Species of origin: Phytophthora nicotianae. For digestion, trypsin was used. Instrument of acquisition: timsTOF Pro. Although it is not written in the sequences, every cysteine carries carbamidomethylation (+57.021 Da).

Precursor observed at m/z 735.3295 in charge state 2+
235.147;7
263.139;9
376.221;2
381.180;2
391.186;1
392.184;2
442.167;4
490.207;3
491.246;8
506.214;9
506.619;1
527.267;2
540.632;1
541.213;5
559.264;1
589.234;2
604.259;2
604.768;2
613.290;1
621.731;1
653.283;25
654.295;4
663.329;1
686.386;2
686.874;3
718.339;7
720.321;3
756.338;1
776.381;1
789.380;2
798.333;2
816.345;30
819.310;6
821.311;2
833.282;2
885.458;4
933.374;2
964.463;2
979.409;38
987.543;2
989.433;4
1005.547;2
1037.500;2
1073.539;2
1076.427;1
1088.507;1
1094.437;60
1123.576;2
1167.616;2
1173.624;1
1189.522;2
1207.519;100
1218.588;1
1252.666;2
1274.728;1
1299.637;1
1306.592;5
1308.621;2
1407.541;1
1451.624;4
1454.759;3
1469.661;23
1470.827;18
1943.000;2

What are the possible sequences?
YVIDYYFDDEK
Conf.: very high, 99%
Competing matches: n/a

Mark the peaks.
1207.519 = y9+, 1094.437 = y8+, 979.409 = y7+, 816.345 = y6+, 653.283 = y5+, 1469.661 = precursor+, 506.214 = y4+, 263.139 = b2+, 491.246 = b4+, 235.147 = a2+, 1306.592 = y10+, 490.207 = y7++, 589.234 = int DYYF, 392.184 = int IDY, 798.333 = y6-H2O+, 604.259 = y9++, 1189.522 = y9-H2O+, 964.463 = b7+, 376.221 = b3+, 1076.427 = y8-H2O+, 391.186 = y3+

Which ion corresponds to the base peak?
mz=1207.519; ion=y9+; description=the last 9 residues (IDYYFDDEK), charge 1+

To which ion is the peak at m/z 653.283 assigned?
At m/z 653.283: y5+, corresponding to the last 5 residues (FDDEK), charge 1+.

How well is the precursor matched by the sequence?
The m/z should be 735.3272 in theory, so the error is +3.1 ppm.